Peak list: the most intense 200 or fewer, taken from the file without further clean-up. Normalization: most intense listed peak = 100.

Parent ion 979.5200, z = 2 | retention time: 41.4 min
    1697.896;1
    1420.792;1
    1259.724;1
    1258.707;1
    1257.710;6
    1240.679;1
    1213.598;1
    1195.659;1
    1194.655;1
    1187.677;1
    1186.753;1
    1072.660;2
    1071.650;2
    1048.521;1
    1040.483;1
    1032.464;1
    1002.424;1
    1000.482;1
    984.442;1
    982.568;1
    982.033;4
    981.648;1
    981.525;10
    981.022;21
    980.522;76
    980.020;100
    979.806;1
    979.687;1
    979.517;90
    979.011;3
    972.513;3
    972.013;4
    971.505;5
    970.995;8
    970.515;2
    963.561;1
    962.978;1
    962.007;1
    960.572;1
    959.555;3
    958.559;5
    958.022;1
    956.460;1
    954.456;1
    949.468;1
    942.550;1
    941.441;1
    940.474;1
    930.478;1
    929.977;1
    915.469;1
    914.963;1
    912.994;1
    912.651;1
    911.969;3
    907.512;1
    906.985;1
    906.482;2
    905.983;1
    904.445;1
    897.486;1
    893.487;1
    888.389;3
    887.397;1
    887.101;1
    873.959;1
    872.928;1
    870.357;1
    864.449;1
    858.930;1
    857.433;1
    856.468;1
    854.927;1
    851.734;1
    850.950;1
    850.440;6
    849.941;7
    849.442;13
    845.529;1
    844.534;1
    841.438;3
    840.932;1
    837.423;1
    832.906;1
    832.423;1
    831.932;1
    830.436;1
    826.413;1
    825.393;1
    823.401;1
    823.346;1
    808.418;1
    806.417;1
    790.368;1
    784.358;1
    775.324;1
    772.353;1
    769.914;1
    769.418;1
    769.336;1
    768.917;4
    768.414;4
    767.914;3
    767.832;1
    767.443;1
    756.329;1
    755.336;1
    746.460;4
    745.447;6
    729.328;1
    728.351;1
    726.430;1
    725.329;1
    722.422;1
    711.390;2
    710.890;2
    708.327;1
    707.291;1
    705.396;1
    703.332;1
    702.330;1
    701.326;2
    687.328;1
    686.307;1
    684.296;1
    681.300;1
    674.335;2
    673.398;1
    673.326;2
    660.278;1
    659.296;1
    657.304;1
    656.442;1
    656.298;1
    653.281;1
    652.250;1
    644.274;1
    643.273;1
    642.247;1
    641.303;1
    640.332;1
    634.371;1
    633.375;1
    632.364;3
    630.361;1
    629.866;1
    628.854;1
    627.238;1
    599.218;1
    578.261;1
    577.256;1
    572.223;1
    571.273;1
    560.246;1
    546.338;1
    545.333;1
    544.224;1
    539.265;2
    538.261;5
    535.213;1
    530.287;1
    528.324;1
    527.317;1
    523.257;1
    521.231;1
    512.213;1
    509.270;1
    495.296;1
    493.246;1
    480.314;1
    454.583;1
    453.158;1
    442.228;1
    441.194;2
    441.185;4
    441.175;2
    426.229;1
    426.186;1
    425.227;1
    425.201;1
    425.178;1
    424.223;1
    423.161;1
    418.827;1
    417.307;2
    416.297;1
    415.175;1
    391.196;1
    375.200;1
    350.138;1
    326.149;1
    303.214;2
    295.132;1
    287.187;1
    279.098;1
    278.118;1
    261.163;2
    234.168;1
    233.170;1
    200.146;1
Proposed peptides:
#1 FLYNYADINVLSELKR: 99%
Modified residues: none | Chemical formula: C91H140N22O26 | Calculated mass: 1957.0309 Da | Intensity explained: 76% | Precursor neutral mass: 1957.025 Da | Residues whose order the peaks leave open: K15-R16
Peak assignments: b2 = 261.16 | y2 = 303.21 | int LYN = 391.20 | y3 = 416.30 | b3 = 424.22 | int YNY = 441.18 | int DINV = 442.23 | int YNYA = 512.21 | b4-17 = 521.23 | y9-18(2+) = 527.32 | b4 = 538.26 | b4+i = 539.27 | y4 = 545.33 | y5 = 632.36 | b5-17 = 684.30 | b5 = 701.33 | b5+i = 702.33 | y12(2+) = 710.89 | y12(2+)+i = 711.39 | y6 = 745.45 | b6-17 = 755.34 | y13(2+) = 767.91 | y13(2+)+i = 768.41 | y13(2+)+2i = 768.92 | y13(2+)+3i = 769.42 | b6 = 772.35 | y14-17(2+) = 840.93 | y7 = 844.53 | y14(2+) = 849.44 | y14(2+)+i = 849.94 | y14(2+)+2i = 850.44 | b7-17 = 870.36 | b7 = 887.40 | y15-17(2+) = 897.49 | y15(2+) = 905.98 | y8 = 958.56 | y8+i = 959.56 | prec-18(2+) = 970.52 | prec-17(2+) = 971.00 | prec-17(2+)+i = 971.51 | prec-17(2+)+2i = 972.01 | prec-17(2+)+3i = 972.51 | prec(2+) = 979.52 | prec(2+)+i = 980.02 | prec(2+)+2i = 980.52 | prec(2+)+3i = 981.02 | b8 = 1000.48 | y9 = 1071.65 | y9+i = 1072.66 | b10 = 1213.60 | y11-17 = 1240.68 | y11 = 1257.71 | y11+i = 1258.71 | y12 = 1420.79 | y14 = 1697.90

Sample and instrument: This sample is of Flavobacterium sp. F52 origin. Whole-cell proteomics of Flavobacterium strains grown on xyloglucan versus glucose as sole carbon source to identify the machinery for xyloglucan utilisation. Triplicate cultures were compared by label-free quantification, revealing an induced polysaccharide utilisation locus (XyGUL). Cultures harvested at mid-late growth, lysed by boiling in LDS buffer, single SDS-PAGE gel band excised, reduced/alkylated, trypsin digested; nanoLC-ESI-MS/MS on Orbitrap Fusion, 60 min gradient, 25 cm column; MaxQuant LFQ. Experimental condition: material: whole cells; medium: minimal A medium with glucose. Protein cleavage by trypsin. Mass spectrometer: Orbitrap Fusion.